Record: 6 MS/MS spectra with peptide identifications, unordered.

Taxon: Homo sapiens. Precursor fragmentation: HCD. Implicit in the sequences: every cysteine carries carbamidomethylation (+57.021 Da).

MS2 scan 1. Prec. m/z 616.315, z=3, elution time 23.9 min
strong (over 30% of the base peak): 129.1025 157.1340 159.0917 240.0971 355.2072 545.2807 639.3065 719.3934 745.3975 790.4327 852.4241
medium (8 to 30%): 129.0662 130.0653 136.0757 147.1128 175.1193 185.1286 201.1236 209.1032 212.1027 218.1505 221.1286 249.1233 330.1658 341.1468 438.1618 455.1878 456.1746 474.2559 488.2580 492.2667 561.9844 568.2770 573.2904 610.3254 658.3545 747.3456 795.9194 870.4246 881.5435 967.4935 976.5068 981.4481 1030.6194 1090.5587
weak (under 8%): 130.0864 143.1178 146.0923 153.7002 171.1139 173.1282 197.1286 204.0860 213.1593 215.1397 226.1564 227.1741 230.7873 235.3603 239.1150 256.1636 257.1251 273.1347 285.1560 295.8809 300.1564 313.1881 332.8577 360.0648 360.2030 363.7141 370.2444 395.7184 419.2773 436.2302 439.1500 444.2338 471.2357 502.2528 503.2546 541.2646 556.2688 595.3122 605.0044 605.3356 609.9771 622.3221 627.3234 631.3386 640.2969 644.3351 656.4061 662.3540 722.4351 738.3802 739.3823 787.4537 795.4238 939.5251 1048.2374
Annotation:
| m/z | ion |
|---|---|
| 147.1128 | y1+ +K |
| 218.1505 | y2+ +A |
| 355.2072 | y3+ +H |
| 492.2667 | y4+ +H |
| 719.3934 | y7+ +GGL |
| 360.2030 | y7++ |
| 790.4327 | y8+ +A |
| 395.7184 | y8++ |
| 976.5068 | y9+ +W |
| 1090.5587 | y10+ +N |
| 595.3122 | y11++ +V |
| 795.4238 | y15++ |
| 257.1251 | b2+ +QQ |
| 870.4246 | b8+ |
| 129.1025 | y1-H2O+ |
| 130.0864 | y1-NH3+ |
| 201.1236 | y2-NH3+ |
| 474.2559 | y4-H2O+ |
| 622.3221 | y12-NH3++ |
| 239.1150 | b2-H2O+ |
| 240.0971 | b2-NH3+ |
| 341.1468 | b3-NH3+ |
| 455.1878 | b4-H2O+ |
| 456.1746 | b4-NH3+ |
| 568.2770 | b5-H2O+ |
| 639.3065 | b6-H2O+ |
| 640.2969 | b6-NH3+ |
| 738.3802 | b7-H2O+ |
| 852.4241 | b8-H2O+ |
| 609.9771 | parent-H2O+++ |
| 129.0662 | int. AG |
| 143.1178 | int. AV-CO |
| 157.1340 | int. IA-CO |
| 171.1139 | int. AV |
| 185.1286 | int. IA |
| 209.1032 | int. HA |
| 285.1560 | int. AVN |
| 300.1564 | int. DIA |
| 330.1658 | int. TDI |
| 471.2357 | int. AVNW |
| 159.0917 | imm W |
| 739.3823 | b7-H2O+ isotope |
| 795.9194 | y15++ isotope |
Plausible peptides:
1. QQTDIAVNWAGGLHHAK at M+1 [0.90]
Mods: none

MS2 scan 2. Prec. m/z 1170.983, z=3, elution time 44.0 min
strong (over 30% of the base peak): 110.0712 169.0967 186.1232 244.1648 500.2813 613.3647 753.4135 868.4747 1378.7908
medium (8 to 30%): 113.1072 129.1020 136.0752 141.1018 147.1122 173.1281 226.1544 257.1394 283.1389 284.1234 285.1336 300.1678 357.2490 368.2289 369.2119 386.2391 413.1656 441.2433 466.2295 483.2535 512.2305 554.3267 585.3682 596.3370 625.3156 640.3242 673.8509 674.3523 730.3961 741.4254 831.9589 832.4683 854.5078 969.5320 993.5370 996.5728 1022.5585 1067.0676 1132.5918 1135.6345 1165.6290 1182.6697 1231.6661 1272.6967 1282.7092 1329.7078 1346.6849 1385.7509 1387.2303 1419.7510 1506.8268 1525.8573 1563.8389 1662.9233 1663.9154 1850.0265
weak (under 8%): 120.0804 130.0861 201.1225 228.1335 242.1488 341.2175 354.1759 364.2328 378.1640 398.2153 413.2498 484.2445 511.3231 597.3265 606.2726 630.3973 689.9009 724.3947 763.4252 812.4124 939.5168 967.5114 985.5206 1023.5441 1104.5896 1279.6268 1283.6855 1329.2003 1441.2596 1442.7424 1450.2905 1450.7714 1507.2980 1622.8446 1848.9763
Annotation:
| m/z | ion |
|---|---|
| 147.1122 | y1+ +K |
| 244.1648 | y2+ +P |
| 357.2490 | y3+ +L |
| 741.4254 | y7+ |
| 1378.7908 | y13+ |
| 689.9009 | y13++ |
| 1525.8573 | y14+ +F |
| 763.4252 | y14++ |
| 1662.9233 | y15+ +H |
| 831.9589 | y15++ |
| 1329.2003 | y23++ |
| 868.4747 | b14++ |
| 993.5370 | b16++ +LH |
| 1385.7509 | b23++ |
| 129.1020 | y1-H2O+ |
| 130.0861 | y1-NH3+ |
| 226.1544 | y2-H2O+ |
| 724.3947 | y7-NH3+ |
| 1441.2596 | y25-NH3++ |
| 242.1488 | b4-NH3++ |
| 1329.7078 | b11-NH3+ |
| 284.1234 | int. PGE |
| 364.2328 | int. LLH |
| 378.1640 | int. DYV |
| 398.2153 | int. LHF |
| 110.0712 | imm H |
| 120.0804 | imm F |
| 136.0752 | imm Y |
| 1663.9154 | y15+ isotope |
Plausible peptides:
1. [+43.0058]-SLKKLQLDYVDLYLLHFPMALKPGETPLPK [0.90]
Mods: carbamylation on the N-terminus

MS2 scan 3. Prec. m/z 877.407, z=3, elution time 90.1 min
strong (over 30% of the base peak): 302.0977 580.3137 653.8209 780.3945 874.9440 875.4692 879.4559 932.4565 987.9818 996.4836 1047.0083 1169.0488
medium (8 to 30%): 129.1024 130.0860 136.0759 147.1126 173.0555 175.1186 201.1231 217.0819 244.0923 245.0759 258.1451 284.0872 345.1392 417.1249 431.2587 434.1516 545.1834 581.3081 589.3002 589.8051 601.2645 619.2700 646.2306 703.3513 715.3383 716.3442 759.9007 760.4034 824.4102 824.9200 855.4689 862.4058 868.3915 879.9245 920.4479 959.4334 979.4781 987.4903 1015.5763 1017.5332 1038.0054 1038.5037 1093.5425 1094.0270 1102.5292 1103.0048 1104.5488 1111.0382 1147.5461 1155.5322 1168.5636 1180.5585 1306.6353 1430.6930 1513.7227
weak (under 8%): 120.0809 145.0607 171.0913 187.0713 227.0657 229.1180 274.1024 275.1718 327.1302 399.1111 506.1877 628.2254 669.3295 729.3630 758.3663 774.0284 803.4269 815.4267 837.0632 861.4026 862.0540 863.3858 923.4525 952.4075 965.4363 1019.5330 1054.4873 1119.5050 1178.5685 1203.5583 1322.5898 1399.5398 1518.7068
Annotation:
| m/z | ion |
|---|---|
| 147.1126 | y1+ +K |
| 275.1718 | y2+ +Q |
| 580.3137 | y5+ +GTF |
| 920.4479 | y9+ |
| 589.3002 | y11++ +TR |
| 1306.6353 | y12+ +E |
| 653.8209 | y12++ |
| 703.3513 | y13++ +V |
| 759.9007 | y14++ +L |
| 824.4102 | y15++ +E |
| 874.9440 | y16++ +T |
| 932.4565 | y17++ +D |
| 996.4836 | y18++ +Q |
| 1047.0083 | y19++ +T |
| 129.1024 | y1-H2O+ |
| 130.0860 | y1-NH3+ |
| 258.1451 | y2-NH3+ |
| 923.4525 | y17-H2O++ |
| 987.4903 | y18-H2O++ |
| 987.9818 | y18-NH3++ |
| 1038.0054 | y19-H2O++ |
| 1038.5037 | y19-NH3++ |
| 959.4334 | b18-H2O++ |
| 187.0713 | a2+ |
| 244.0923 | int. GEG |
| 274.1024 | int. DGT |
| 327.1302 | int. TQD-H2O |
| 345.1392 | int. TQD |
| 120.0809 | imm F |
| 589.8051 | y11++ isotope |
| 760.4034 | y14++ isotope |
Plausible peptides:
1. [+42.0106]-DGEGHTQDTELVETRPAGDGTFQK [0.90]
Mods: acetylation on the N-terminus

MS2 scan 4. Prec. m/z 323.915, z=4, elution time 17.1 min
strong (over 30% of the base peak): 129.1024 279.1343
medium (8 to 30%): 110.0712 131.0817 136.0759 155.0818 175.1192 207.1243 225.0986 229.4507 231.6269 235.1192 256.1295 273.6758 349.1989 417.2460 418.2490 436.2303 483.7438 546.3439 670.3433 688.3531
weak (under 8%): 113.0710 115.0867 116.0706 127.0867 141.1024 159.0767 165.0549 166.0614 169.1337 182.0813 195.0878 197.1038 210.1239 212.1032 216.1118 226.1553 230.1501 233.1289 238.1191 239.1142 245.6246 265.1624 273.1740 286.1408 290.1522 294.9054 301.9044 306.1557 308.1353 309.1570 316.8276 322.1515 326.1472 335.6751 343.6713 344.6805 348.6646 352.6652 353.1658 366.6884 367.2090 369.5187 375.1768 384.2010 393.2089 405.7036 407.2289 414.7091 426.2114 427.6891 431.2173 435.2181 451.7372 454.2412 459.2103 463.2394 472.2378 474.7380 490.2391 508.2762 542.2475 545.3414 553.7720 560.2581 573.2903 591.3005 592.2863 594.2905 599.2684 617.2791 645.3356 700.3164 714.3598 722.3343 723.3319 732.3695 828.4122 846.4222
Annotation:
| m/z | ion |
|---|---|
| 182.0813 | y1+ +Y |
| 279.1343 | y2+ +P |
| 407.2289 | y3+ +K |
| 508.2762 | y4+ +T |
| 645.3356 | y5+ +H |
| 732.3695 | y6+ +S |
| 366.6884 | y6++ |
| 435.2181 | y7++ +H |
| 483.7438 | y8++ +P |
| 306.1557 | y11++++ +PGT |
| 714.3598 | y6-H2O+ |
| 426.2114 | y7-H2O++ |
| 474.7380 | y8-H2O++ |
| 553.7720 | y10-H2O++ |
| 309.1570 | b4-H2O+ |
| 141.1024 | a2+ |
| 238.1191 | int. PGT-H2O |
| 256.1295 | int. PGT |
| 308.1353 | int. SHT-H2O |
| 322.1515 | int. PHS |
| 326.1472 | int. SHT |
| 349.1989 | int. HTK-H2O |
| 367.2090 | int. HTK |
| 454.2412 | int. SHTK |
| 459.2103 | int. PHSH |
| 490.2391 | int. PGTPH |
| 560.2581 | int. PHSHT |
| 688.3531 | int. PHSHTK |
| 110.0712 | imm H |
| 136.0759 | imm Y |
Plausible peptides:
1. APGTPHSHTKPY [0.99]
Mods: none

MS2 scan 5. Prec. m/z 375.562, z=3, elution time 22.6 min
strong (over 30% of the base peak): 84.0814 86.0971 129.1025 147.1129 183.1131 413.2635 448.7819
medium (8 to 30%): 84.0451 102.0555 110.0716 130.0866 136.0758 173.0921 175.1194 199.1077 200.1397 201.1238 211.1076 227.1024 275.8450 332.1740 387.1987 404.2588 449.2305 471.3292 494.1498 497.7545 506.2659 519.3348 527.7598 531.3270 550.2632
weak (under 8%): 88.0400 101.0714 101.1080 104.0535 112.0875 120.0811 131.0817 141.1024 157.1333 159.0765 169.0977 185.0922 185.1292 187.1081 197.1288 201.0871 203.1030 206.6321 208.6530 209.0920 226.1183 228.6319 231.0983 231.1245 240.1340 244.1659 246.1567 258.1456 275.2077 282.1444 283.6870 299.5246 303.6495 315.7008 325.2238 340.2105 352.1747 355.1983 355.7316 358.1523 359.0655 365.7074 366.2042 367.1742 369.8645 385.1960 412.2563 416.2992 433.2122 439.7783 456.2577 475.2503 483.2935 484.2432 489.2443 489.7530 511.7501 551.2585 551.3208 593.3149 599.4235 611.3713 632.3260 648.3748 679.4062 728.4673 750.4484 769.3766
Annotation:
| m/z | ion |
|---|---|
| 147.1129 | y1+ +K |
| 275.2077 | y2+ +K |
| 471.3292 | y4+ +PV |
| 599.4235 | y5+ +K |
| 728.4673 | y6+ +E |
| 413.2635 | y7++ +P |
| 275.8450 | y7+++ |
| 448.7819 | y8++ +A |
| 299.5246 | y8+++ |
| 129.1025 | y1-H2O+ |
| 130.0866 | y1-NH3+ |
| 355.7316 | y6-H2O++ |
| 404.2588 | y7-H2O++ |
| 439.7783 | y8-H2O++ |
| 211.1076 | b2-H2O+ |
| 282.1444 | b3-H2O+ |
| 102.0555 | a1+ |
| 201.1238 | a2+ |
| 325.2238 | int. KPV |
| 355.1983 | int. PEK |
| 551.3208 | int. PEKPV |
| 84.0451 | imm E-H2O |
| 84.0814 | imm K-NH3 |
| 101.1080 | imm K |
Plausible peptides:
1. Q[+0.9840]VAPEKPVKK [0.99]
Mods: deamidation on Q1

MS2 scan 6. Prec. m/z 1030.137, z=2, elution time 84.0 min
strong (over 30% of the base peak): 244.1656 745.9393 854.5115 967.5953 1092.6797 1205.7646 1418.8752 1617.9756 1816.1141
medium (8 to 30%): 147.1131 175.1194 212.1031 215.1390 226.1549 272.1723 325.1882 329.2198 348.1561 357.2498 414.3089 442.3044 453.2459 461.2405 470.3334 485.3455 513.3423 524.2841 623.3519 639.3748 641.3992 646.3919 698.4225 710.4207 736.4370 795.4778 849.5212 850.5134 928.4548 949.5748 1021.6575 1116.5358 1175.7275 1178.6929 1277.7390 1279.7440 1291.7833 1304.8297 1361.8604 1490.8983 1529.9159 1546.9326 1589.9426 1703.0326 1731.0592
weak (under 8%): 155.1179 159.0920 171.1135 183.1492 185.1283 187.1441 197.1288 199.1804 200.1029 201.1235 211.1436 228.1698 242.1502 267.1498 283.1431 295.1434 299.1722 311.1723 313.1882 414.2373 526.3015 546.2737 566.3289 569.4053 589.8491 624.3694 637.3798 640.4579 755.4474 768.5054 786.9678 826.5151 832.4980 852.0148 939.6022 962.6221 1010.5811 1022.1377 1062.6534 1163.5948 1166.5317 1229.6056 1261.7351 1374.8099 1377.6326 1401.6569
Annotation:
| m/z | ion |
|---|---|
| 147.1131 | y1+ +K |
| 244.1656 | y2+ +P |
| 357.2498 | y3+ +L |
| 470.3334 | y4+ +L |
| 569.4053 | y5+ +V |
| 768.5054 | y7+ +QA |
| 1092.6797 | y10+ +PNI |
| 1205.7646 | y11+ +L |
| 1304.8297 | y12+ +V |
| 1361.8604 | y13+ +G |
| 1418.8752 | y14+ +G |
| 1546.9326 | y15+ +Q |
| 1617.9756 | y16+ +A |
| 1731.0592 | y17+ +I |
| 228.1698 | b2+ +KV |
| 329.2198 | b3+ +T |
| 442.3044 | b4+ +I |
| 513.3423 | b5+ +A |
| 641.3992 | b6+ +Q |
| 698.4225 | b7+ +G |
| 755.4474 | b8+ +G |
| 854.5115 | b9+ +V |
| 967.5953 | b10+ +L |
| 1178.6929 | b12+ +PN |
| 589.8491 | b12++ |
| 1291.7833 | b13+ +I |
| 646.3919 | b13++ |
| 710.4207 | b14++ +Q |
| 745.9393 | b15++ +A |
| 1589.9426 | b16+ +V |
| 795.4778 | b16++ |
| 1703.0326 | b17+ +L |
| 852.0148 | b17++ |
| 1816.1141 | b18+ +L |
| 226.1549 | y2-H2O+ |
| 1529.9159 | y15-NH3+ |
| 211.1436 | b2-NH3+ |
| 624.3694 | b6-NH3+ |
| 949.5748 | b10-H2O+ |
| 637.3798 | b13-H2O++ |
| 786.9678 | b16-NH3++ |
| 414.3089 | a4+ |
| 485.3455 | a5+ |
| 826.5151 | a9+ |
| 939.6022 | a10+ |
| 171.1135 | int. AV |
| 185.1283 | int. IA |
| 187.1441 | int. TI-CO |
| 197.1288 | int. TI-H2O |
| 200.1029 | int. AQ |
| 201.1235 | int. VT |
| 212.1031 | int. PN |
| 215.1390 | int. TI |
| 242.1502 | int. IQ |
| 299.1722 | int. QAV |
| 313.1882 | int. IAQ |
| 325.1882 | int. LPN |
| 414.2373 | int. TIAQ |
| 453.2459 | int. PNIQ |
| 524.2841 | int. PNIQA |
| 623.3519 | int. PNIQAV |
Plausible peptides:
1. KVTIAQGGVLPNIQAVLLPK [0.99]
Mods: none